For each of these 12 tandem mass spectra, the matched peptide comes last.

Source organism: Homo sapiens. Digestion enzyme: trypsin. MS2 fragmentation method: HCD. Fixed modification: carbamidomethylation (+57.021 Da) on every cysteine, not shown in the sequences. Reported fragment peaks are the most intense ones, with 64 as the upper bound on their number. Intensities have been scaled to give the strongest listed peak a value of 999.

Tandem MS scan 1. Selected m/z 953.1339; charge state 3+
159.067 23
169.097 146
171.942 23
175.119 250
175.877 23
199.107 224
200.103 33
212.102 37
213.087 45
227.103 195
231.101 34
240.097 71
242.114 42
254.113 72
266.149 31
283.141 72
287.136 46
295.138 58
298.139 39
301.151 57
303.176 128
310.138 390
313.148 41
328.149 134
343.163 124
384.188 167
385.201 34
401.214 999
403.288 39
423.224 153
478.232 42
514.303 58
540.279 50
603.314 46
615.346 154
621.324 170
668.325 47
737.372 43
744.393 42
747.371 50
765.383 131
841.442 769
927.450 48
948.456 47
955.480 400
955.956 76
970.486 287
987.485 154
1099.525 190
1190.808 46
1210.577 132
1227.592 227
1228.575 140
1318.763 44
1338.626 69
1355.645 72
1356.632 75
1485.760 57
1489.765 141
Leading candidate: SSPAPPDLPTPGSAAGVQQEEPETIPER, 90%
Backbone bonds with an ion: 12 of 27
Precursor neutral mass: 2856.380 Da
Annotation:
159.067 23 unassigned
169.097 146 int PA
171.942 23 unassigned
175.119 250 y1
175.877 23 unassigned
199.107 224 int PT
200.103 33 int AAG
212.102 37 unassigned
213.087 45 int PD
227.103 195 int EP
231.101 34 unassigned
240.097 71 unassigned
242.114 42 int PGS
254.113 72 b3-H2O
266.149 31 int PAP
283.141 72 unassigned
287.136 46 y2-NH3
295.138 58 unassigned
298.139 39 unassigned
301.151 57 unassigned
303.176 128 unassigned
310.138 390 int PPD
313.148 41 int PGSA
328.149 134 int PET
343.163 124 b4
384.188 167 y3-NH3
385.201 34 unassigned
401.214 999 y3
403.288 39 unassigned
423.224 153 int PPDL
478.232 42 int PAPPD
514.303 58 y4
540.279 50 unassigned
603.314 46 unassigned
615.346 154 y5
621.324 170 int PPDLPT
668.325 47 unassigned
737.372 43 unassigned
744.393 42 y6
747.371 50 b8-H2O
765.383 131 b8
841.442 769 y7
927.450 48 unassigned
948.456 47 unassigned
955.480 400 unassigned
955.956 76 unassigned
970.486 287 y8
987.485 154 unassigned
1099.525 190 y9
1190.808 46 unassigned
1210.577 132 y10-NH3
1227.592 227 y10
1228.575 140 unassigned
1318.763 44 unassigned
1338.626 69 y11-NH3
1355.645 72 y11
1356.632 75 unassigned
1485.760 57 unassigned
1489.765 141 unassigned

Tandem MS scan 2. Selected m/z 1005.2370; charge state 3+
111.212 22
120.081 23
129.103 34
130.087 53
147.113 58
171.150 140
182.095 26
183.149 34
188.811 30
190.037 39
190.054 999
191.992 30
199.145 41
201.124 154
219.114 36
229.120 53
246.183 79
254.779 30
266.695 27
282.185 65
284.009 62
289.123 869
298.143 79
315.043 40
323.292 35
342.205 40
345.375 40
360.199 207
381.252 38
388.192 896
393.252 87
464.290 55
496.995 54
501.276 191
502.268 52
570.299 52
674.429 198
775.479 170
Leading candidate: [Acetyl]-M[Oxidation]VVLSVPAEVTVILLDIEGTTTPIAFVK, 90%
Backbone bonds with an ion: 10 of 27
Precursor neutral mass: 3012.689 Da
Annotation:
111.212 22 unassigned
120.081 23 F immonium
129.103 34 y1-H2O
130.087 53 y1-NH3
147.113 58 y1
171.150 140 int VV-CO
182.095 26 unassigned
183.149 34 unassigned
188.811 30 unassigned
190.037 39 unassigned
190.054 999 b1
191.992 30 unassigned
199.145 41 int VV
201.124 154 int LS
219.114 36 int AF
229.120 53 int EV
246.183 79 y2
254.779 30 unassigned
266.695 27 unassigned
282.185 65 int PIA
284.009 62 unassigned
289.123 869 b2
298.143 79 int PAE
315.043 40 unassigned
323.292 35 unassigned
342.205 40 int LLD
345.375 40 unassigned
360.199 207 a3
381.252 38 unassigned
388.192 896 b3
393.252 87 y3
464.290 55 y4
496.995 54 unassigned
501.276 191 b4
502.268 52 unassigned
570.299 52 b5-H2O
674.429 198 y6
775.479 170 y7

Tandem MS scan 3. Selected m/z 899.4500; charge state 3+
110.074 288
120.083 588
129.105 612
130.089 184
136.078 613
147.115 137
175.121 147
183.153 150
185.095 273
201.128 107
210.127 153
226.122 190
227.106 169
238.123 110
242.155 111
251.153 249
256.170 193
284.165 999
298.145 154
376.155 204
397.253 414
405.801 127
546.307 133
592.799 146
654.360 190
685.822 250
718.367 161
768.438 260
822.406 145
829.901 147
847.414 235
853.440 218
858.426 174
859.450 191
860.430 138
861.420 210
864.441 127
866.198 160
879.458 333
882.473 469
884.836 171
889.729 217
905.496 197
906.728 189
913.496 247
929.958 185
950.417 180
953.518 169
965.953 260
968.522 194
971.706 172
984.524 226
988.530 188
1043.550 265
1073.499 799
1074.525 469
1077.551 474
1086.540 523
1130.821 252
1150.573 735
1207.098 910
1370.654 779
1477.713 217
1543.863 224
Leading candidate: [Acetyl]-AAVLQELATHLHPAEPEEGDSNVAR, 90%
Backbone bonds with an ion: 10 of 24
Precursor neutral mass: 2695.328 Da
Annotation:
110.074 288 H immonium
120.083 588 unassigned
129.105 612 unassigned
130.089 184 unassigned
136.078 613 unassigned
147.115 137 unassigned
175.121 147 y1
183.153 150 unassigned
185.095 273 b2
201.128 107 unassigned
210.127 153 unassigned
226.122 190 unassigned
227.106 169 unassigned
238.123 110 unassigned
242.155 111 unassigned
251.153 249 unassigned
256.170 193 a3
284.165 999 b3
298.145 154 int PAE
376.155 204 unassigned
397.253 414 b4
405.801 127 unassigned
546.307 133 y5
592.799 146 unassigned
654.360 190 b6
685.822 250 y13++
718.367 161 unassigned
768.438 260 unassigned
822.406 145 unassigned
829.901 147 unassigned
847.414 235 unassigned
853.440 218 unassigned
858.426 174 unassigned
859.450 191 unassigned
860.430 138 unassigned
861.420 210 unassigned
864.441 127 unassigned
866.198 160 unassigned
879.458 333 unassigned
882.473 469 unassigned
884.836 171 unassigned
889.729 217 unassigned
905.496 197 unassigned
906.728 189 unassigned
913.496 247 unassigned
929.958 185 y17++
950.417 180 unassigned
953.518 169 unassigned
965.953 260 unassigned
968.522 194 unassigned
971.706 172 unassigned
984.524 226 unassigned
988.530 188 unassigned
1043.550 265 unassigned
1073.499 799 y10
1074.525 469 unassigned
1077.551 474 unassigned
1086.540 523 y20++
1130.821 252 unassigned
1150.573 735 y21++
1207.098 910 y22++
1370.654 779 unassigned
1477.713 217 unassigned
1543.863 224 unassigned

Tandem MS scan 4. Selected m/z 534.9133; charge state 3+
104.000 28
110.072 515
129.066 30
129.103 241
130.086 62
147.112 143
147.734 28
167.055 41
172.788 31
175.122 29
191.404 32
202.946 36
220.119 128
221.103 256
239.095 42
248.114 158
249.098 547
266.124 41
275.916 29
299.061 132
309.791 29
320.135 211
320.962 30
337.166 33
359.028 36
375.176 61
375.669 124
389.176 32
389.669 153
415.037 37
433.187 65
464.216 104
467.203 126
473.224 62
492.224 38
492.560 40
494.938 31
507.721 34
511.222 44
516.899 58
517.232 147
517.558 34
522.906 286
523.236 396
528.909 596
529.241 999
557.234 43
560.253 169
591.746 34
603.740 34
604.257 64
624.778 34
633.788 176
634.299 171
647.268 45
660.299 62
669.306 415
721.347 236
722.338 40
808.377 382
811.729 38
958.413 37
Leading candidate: QHAFSSHSSGSQSQK, 99%
Backbone bonds with an ion: 9 of 14
Precursor neutral mass: 1601.718 Da
Annotation:
104.000 28 unassigned
110.072 515 H immonium
129.066 30 unassigned
129.103 241 y1-H2O
130.086 62 y1-NH3
147.112 143 y1
147.734 28 unassigned
167.055 41 unassigned
172.788 31 unassigned
175.122 29 unassigned
191.404 32 unassigned
202.946 36 unassigned
220.119 128 unassigned
221.103 256 unassigned
239.095 42 unassigned
248.114 158 b2-H2O
249.098 547 b2-NH3
266.124 41 b2
275.916 29 unassigned
299.061 132 unassigned
309.791 29 unassigned
320.135 211 b3-NH3
320.962 30 unassigned
337.166 33 unassigned
359.028 36 unassigned
375.176 61 unassigned
375.669 124 unassigned
389.176 32 b7-H2O++
389.669 153 b7-NH3++
415.037 37 unassigned
433.187 65 b8-NH3++
464.216 104 y9-H2O++
467.203 126 b4-NH3
473.224 62 y9++
492.224 38 y14+++
492.560 40 y14+++ isotope
494.938 31 unassigned
507.721 34 unassigned
511.222 44 unassigned
516.899 58 unassigned
517.232 147 unassigned
517.558 34 unassigned
522.906 286 unassigned
523.236 396 unassigned
528.909 596 prec-H2O+++
529.241 999 prec-NH3+++
557.234 43 b11++
560.253 169 y11++
591.746 34 unassigned
603.740 34 unassigned
604.257 64 unassigned
624.778 34 y12-H2O++
633.788 176 y12++
634.299 171 unassigned
647.268 45 unassigned
660.299 62 y13-H2O++
669.306 415 y13++
721.347 236 y7
722.338 40 unassigned
808.377 382 y8
811.729 38 unassigned
958.413 37 unassigned

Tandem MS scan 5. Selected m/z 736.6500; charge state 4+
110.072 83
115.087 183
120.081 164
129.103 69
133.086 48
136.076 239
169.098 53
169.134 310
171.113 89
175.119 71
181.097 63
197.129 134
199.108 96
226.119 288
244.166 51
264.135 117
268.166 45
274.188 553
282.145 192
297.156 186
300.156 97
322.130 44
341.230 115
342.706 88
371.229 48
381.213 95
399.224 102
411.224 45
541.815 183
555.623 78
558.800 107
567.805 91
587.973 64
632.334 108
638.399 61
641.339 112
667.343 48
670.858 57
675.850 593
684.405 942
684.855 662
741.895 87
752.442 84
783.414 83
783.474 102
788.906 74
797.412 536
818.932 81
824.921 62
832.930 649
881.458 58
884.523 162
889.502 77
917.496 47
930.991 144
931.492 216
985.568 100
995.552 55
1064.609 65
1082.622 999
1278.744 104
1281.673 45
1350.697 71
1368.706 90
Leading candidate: RAIPTVNHSGTFSPQAPVPTTVPVVDVR picked at isotope +1, 90%
Backbone bonds with an ion: 17 of 27
Precursor neutral mass: 2942.571 Da (M+1 peak)
Annotation:
110.072 83 H immonium
115.087 183 unassigned
120.081 164 F immonium
129.103 69 unassigned
133.086 48 unassigned
136.076 239 unassigned
169.098 53 int AP
169.134 310 int PV-CO
171.113 89 int PT-CO
175.119 71 y1
181.097 63 int PT-H2O
197.129 134 int PV
199.108 96 int PT
226.119 288 int PQ
244.166 51 unassigned
264.135 117 unassigned
268.166 45 int APV
274.188 553 y2
282.145 192 int PTT-H2O
297.156 186 int PQA
300.156 97 int PTT
322.130 44 unassigned
341.230 115 b3
342.706 88 y6++
371.229 48 unassigned
381.213 95 unassigned
399.224 102 int VPTT
411.224 45 int PVVD
541.815 183 y10++
555.623 78 b16+++
558.800 107 b11-H2O++
567.805 91 b11++
587.973 64 b17+++
632.334 108 b12-H2O++
638.399 61 b6
641.339 112 b12++
667.343 48 unassigned
670.858 57 unassigned
675.850 593 b13-H2O++
684.405 942 y6
684.855 662 b13++
741.895 87 unassigned
752.442 84 b7
783.414 83 unassigned
783.474 102 y7
788.906 74 b15-NH3++
797.412 536 b15++
818.932 81 unassigned
824.921 62 unassigned
832.930 649 b16++
881.458 58 b17++
884.523 162 y8
889.502 77 b8
917.496 47 unassigned
930.991 144 b18++
931.492 216 b18++ isotope
985.568 100 y9
995.552 55 unassigned
1064.609 65 y10-H2O
1082.622 999 y10
1278.744 104 y12
1281.673 45 b12
1350.697 71 b13-H2O
1368.706 90 b13

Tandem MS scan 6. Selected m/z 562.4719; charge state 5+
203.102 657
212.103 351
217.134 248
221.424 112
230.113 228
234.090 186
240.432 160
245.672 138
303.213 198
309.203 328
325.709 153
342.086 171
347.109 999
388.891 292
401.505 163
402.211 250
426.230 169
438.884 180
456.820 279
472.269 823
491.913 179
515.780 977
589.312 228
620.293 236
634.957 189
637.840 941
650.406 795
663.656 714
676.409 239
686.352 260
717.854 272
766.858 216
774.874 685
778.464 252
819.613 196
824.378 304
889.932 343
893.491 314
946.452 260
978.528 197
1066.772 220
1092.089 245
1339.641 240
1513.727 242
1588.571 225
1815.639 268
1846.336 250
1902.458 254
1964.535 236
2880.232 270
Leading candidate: TTCTKTQPNLDNCPFHDQPHLKR, 90%
Backbone bonds with an ion: 10 of 22
Precursor neutral mass: 2807.323 Da
Annotation:
203.102 657 b2
212.103 351 unassigned
217.134 248 unassigned
221.424 112 unassigned
230.113 228 unassigned
234.090 186 unassigned
240.432 160 unassigned
245.672 138 unassigned
303.213 198 y2
309.203 328 unassigned
325.709 153 y5++
342.086 171 unassigned
347.109 999 unassigned
388.891 292 unassigned
401.505 163 unassigned
402.211 250 unassigned
426.230 169 unassigned
438.884 180 unassigned
456.820 279 unassigned
472.269 823 unassigned
491.913 179 unassigned
515.780 977 y8++
589.312 228 y9++
620.293 236 unassigned
634.957 189 unassigned
637.840 941 y10++
650.406 795 y5
663.656 714 unassigned
676.409 239 unassigned
686.352 260 unassigned
717.854 272 y11++
766.858 216 unassigned
774.874 685 y12++
778.464 252 y6
819.613 196 unassigned
824.378 304 unassigned
889.932 343 unassigned
893.491 314 y7
946.452 260 unassigned
978.528 197 unassigned
1066.772 220 unassigned
1092.089 245 unassigned
1339.641 240 unassigned
1513.727 242 unassigned
1588.571 225 unassigned
1815.639 268 unassigned
1846.336 250 unassigned
1902.458 254 unassigned
1964.535 236 unassigned
2880.232 270 unassigned

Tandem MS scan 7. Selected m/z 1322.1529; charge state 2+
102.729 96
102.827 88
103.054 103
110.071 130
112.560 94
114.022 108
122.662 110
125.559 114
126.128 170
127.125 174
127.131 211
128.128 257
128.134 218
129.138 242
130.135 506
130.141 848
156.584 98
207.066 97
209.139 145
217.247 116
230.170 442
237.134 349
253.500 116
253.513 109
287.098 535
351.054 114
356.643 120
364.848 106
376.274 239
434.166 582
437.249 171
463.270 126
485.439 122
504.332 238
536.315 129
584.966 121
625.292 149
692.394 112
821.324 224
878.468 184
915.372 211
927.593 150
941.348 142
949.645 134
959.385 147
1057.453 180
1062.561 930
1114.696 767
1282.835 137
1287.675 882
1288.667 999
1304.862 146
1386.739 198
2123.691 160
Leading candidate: [Carbamyl]-ENFCNIHVSLVPQPSSTGEQKTK, 90%
Backbone bonds with an ion: 8 of 22
Precursor neutral mass: 2642.291 Da
Annotation:
102.729 96 unassigned
102.827 88 unassigned
103.054 103 unassigned
110.071 130 H immonium
112.560 94 unassigned
114.022 108 unassigned
122.662 110 unassigned
125.559 114 unassigned
126.128 170 unassigned
127.125 174 unassigned
127.131 211 unassigned
128.128 257 unassigned
128.134 218 unassigned
129.138 242 unassigned
130.135 506 unassigned
130.141 848 unassigned
156.584 98 unassigned
207.066 97 unassigned
209.139 145 unassigned
217.247 116 unassigned
230.170 442 unassigned
237.134 349 unassigned
253.500 116 unassigned
253.513 109 unassigned
287.098 535 b2
351.054 114 unassigned
356.643 120 unassigned
364.848 106 unassigned
376.274 239 unassigned
434.166 582 b3
437.249 171 unassigned
463.270 126 unassigned
485.439 122 unassigned
504.332 238 unassigned
536.315 129 unassigned
584.966 121 unassigned
625.292 149 unassigned
692.394 112 unassigned
821.324 224 b6
878.468 184 y8
915.372 211 unassigned
927.593 150 unassigned
941.348 142 b7-NH3
949.645 134 unassigned
959.385 147 unassigned
1057.453 180 b8
1062.561 930 y10
1114.696 767 unassigned
1282.835 137 unassigned
1287.675 882 y12
1288.667 999 unassigned
1304.862 146 unassigned
1386.739 198 y13
2123.691 160 unassigned

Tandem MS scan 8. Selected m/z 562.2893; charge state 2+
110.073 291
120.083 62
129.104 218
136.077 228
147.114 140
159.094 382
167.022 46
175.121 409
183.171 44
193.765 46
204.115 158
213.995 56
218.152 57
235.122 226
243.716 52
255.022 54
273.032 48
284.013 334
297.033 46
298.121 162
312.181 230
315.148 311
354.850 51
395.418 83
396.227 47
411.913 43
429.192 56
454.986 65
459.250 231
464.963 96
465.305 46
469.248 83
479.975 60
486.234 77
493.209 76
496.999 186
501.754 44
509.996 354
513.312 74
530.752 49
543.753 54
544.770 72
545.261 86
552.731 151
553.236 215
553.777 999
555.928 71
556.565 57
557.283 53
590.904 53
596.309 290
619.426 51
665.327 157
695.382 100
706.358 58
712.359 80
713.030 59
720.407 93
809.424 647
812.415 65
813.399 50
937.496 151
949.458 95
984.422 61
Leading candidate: WQIVHFHR picked at isotope +1, 85%; or something unlisted, 15%
Backbone bonds with an ion: 6 of 7
Precursor neutral mass: 1122.564 Da (M+1 peak)
Annotation:
110.073 291 H immonium
120.083 62 F immonium
129.104 218 unassigned
136.077 228 unassigned
147.114 140 unassigned
159.094 382 W immonium
167.022 46 unassigned
175.121 409 y1
183.171 44 unassigned
193.765 46 unassigned
204.115 158 unassigned
213.995 56 unassigned
218.152 57 unassigned
235.122 226 unassigned
243.716 52 unassigned
255.022 54 unassigned
273.032 48 unassigned
284.013 334 unassigned
297.033 46 unassigned
298.121 162 b2-NH3
312.181 230 y2
315.148 311 b2
354.850 51 unassigned
395.418 83 unassigned
396.227 47 y6-NH3++
411.913 43 unassigned
429.192 56 unassigned
454.986 65 unassigned
459.250 231 y3
464.963 96 unassigned
465.305 46 unassigned
469.248 83 unassigned
479.975 60 unassigned
486.234 77 unassigned
493.209 76 unassigned
496.999 186 unassigned
501.754 44 unassigned
509.996 354 unassigned
513.312 74 unassigned
530.752 49 unassigned
543.753 54 unassigned
544.770 72 unassigned
545.261 86 unassigned
552.731 151 unassigned
553.236 215 unassigned
553.777 999 unassigned
555.928 71 unassigned
556.565 57 unassigned
557.283 53 unassigned
590.904 53 unassigned
596.309 290 y4
619.426 51 unassigned
665.327 157 unassigned
695.382 100 y5
706.358 58 unassigned
712.359 80 unassigned
713.030 59 unassigned
720.407 93 unassigned
809.424 647 unassigned
812.415 65 unassigned
813.399 50 unassigned
937.496 151 unassigned
949.458 95 unassigned
984.422 61 unassigned

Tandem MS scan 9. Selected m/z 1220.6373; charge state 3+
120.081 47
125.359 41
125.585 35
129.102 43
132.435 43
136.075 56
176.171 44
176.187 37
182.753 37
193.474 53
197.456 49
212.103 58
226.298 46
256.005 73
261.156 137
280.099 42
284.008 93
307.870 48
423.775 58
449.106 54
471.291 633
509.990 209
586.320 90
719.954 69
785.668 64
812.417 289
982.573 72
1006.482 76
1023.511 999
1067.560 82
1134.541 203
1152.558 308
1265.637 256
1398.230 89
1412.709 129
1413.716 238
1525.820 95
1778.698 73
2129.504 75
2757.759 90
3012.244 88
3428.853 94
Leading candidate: EDWKPVLTINSIIYGLQYLFLEPNPEDPLNK picked at isotope +1, 85%; or something unlisted, 15%
Backbone bonds with an ion: 9 of 30
Precursor neutral mass: 3658.890 Da (M+1 peak)
Annotation:
120.081 47 F immonium
125.359 41 unassigned
125.585 35 unassigned
129.102 43 y1-H2O
132.435 43 unassigned
136.075 56 Y immonium
176.171 44 unassigned
176.187 37 unassigned
182.753 37 unassigned
193.474 53 unassigned
197.456 49 unassigned
212.103 58 int PN
226.298 46 unassigned
256.005 73 unassigned
261.156 137 y2
280.099 42 unassigned
284.008 93 unassigned
307.870 48 unassigned
423.775 58 unassigned
449.106 54 unassigned
471.291 633 y4
509.990 209 unassigned
586.320 90 y5
719.954 69 unassigned
785.668 64 unassigned
812.417 289 y7
982.573 72 unassigned
1006.482 76 y9-NH3
1023.511 999 y9
1067.560 82 b18++
1134.541 203 y10-H2O
1152.558 308 y10
1265.637 256 y11
1398.230 89 unassigned
1412.709 129 y12
1413.716 238 y12 isotope
1525.820 95 unassigned
1778.698 73 unassigned
2129.504 75 unassigned
2757.759 90 unassigned
3012.244 88 unassigned
3428.853 94 unassigned

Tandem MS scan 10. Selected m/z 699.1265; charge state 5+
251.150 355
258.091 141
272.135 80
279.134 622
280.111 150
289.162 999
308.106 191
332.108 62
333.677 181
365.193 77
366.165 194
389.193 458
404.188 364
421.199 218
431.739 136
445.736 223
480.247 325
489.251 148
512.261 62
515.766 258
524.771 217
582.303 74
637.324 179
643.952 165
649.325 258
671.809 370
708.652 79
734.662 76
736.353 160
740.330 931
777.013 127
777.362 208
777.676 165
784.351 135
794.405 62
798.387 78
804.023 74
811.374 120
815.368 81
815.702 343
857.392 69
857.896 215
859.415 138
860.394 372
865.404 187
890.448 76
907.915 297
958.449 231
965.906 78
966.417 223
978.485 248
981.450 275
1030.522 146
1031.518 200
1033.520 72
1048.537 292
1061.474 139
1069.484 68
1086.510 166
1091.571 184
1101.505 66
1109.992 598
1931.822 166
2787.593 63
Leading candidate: LHNFHQLSAPQPCFTFSHPNRDPMIDN[Deamidated]NR, 98%
Backbone bonds with an ion: 17 of 28
Precursor neutral mass: 3490.596 Da
Annotation:
251.150 355 b2
258.091 141 int PC
272.135 80 y2-NH3
279.134 622 unassigned
280.111 150 int CF-CO
289.162 999 y2
308.106 191 int CF
332.108 62 unassigned
333.677 181 unassigned
365.193 77 b3
366.165 194 unassigned
389.193 458 b6++
404.188 364 y3
421.199 218 unassigned
431.739 136 unassigned
445.736 223 b7++
480.247 325 b8-H2O++
489.251 148 b8++
512.261 62 b4
515.766 258 b9-H2O++
524.771 217 b9++
582.303 74 unassigned
637.324 179 b11++
643.952 165 unassigned
649.325 258 b5
671.809 370 y11++
708.652 79 unassigned
734.662 76 unassigned
736.353 160 unassigned
740.330 931 unassigned
777.013 127 unassigned
777.362 208 unassigned
777.676 165 unassigned
784.351 135 unassigned
794.405 62 unassigned
798.387 78 unassigned
804.023 74 unassigned
811.374 120 unassigned
815.368 81 y20+++
815.702 343 unassigned
857.392 69 y14++
857.896 215 unassigned
859.415 138 unassigned
860.394 372 y7
865.404 187 unassigned
890.448 76 unassigned
907.915 297 y15++
958.449 231 unassigned
965.906 78 unassigned
966.417 223 unassigned
978.485 248 unassigned
981.450 275 y16++
1030.522 146 b9-H2O
1031.518 200 unassigned
1033.520 72 unassigned
1048.537 292 b9
1061.474 139 y17++
1069.484 68 unassigned
1086.510 166 unassigned
1091.571 184 unassigned
1101.505 66 unassigned
1109.992 598 y18++
1931.822 166 unassigned
2787.593 63 unassigned

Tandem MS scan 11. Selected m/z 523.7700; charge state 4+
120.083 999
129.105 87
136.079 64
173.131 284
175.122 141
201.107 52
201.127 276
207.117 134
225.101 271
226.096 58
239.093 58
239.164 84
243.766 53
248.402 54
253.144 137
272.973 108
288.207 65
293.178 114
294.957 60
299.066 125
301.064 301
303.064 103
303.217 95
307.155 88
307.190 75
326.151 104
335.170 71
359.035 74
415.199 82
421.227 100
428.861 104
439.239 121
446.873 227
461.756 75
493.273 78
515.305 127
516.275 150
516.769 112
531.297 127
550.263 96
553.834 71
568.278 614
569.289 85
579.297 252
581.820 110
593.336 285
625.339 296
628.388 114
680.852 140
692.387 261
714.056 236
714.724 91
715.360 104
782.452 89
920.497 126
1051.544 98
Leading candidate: SHTLEFQSLEDLIM[Oxidation]EKR, 99%
Backbone bonds with an ion: 12 of 16
Precursor neutral mass: 2091.051 Da
Annotation:
120.083 999 F immonium
129.105 87 unassigned
136.079 64 unassigned
173.131 284 int SL-CO
175.122 141 y1
201.107 52 unassigned
201.127 276 int SL
207.117 134 unassigned
225.101 271 b2
226.096 58 unassigned
239.093 58 unassigned
239.164 84 unassigned
243.766 53 unassigned
248.402 54 unassigned
253.144 137 unassigned
272.973 108 unassigned
288.207 65 unassigned
293.178 114 unassigned
294.957 60 unassigned
299.066 125 unassigned
301.064 301 unassigned
303.064 103 unassigned
303.217 95 y2
307.155 88 unassigned
307.190 75 unassigned
326.151 104 b3
335.170 71 unassigned
359.035 74 unassigned
415.199 82 unassigned
421.227 100 b4-H2O
428.861 104 unassigned
439.239 121 b4
446.873 227 unassigned
461.756 75 unassigned
493.273 78 unassigned
515.305 127 y4-CH4SO
516.275 150 y8-H2O++
516.769 112 y8-NH3++
531.297 127 unassigned
550.263 96 b5-H2O
553.834 71 unassigned
568.278 614 b5
569.289 85 unassigned
579.297 252 y4
581.820 110 y9++
593.336 285 y10-CH4SO++
625.339 296 y10++
628.388 114 y5-CH4SO
680.852 140 y11-NH3++
692.387 261 y5
714.056 236 unassigned
714.724 91 unassigned
715.360 104 b6
782.452 89 unassigned
920.497 126 y7
1051.544 98 unassigned

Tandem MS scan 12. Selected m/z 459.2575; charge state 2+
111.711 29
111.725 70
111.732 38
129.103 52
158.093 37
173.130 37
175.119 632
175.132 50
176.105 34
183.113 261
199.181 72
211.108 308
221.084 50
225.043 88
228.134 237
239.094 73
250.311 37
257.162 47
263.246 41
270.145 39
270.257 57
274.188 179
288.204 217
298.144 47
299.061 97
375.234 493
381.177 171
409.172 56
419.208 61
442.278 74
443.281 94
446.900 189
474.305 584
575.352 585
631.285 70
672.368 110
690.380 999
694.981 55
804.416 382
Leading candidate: LNDTVTVR, 99%
Backbone bonds with an ion: 7 of 7
Precursor neutral mass: 916.500 Da
Annotation:
111.711 29 unassigned
111.725 70 unassigned
111.732 38 unassigned
129.103 52 unassigned
158.093 37 y1-NH3
173.130 37 unassigned
175.119 632 y1
175.132 50 unassigned
176.105 34 unassigned
183.113 261 unassigned
199.181 72 unassigned
211.108 308 b2-NH3
221.084 50 unassigned
225.043 88 unassigned
228.134 237 b2
239.094 73 unassigned
250.311 37 unassigned
257.162 47 y2-NH3
263.246 41 unassigned
270.145 39 unassigned
270.257 57 unassigned
274.188 179 y2
288.204 217 unassigned
298.144 47 unassigned
299.061 97 unassigned
375.234 493 y3
381.177 171 unassigned
409.172 56 unassigned
419.208 61 unassigned
442.278 74 unassigned
443.281 94 unassigned
446.900 189 unassigned
474.305 584 y4
575.352 585 y5
631.285 70 unassigned
672.368 110 y6-H2O
690.380 999 y6
694.981 55 unassigned
804.416 382 y7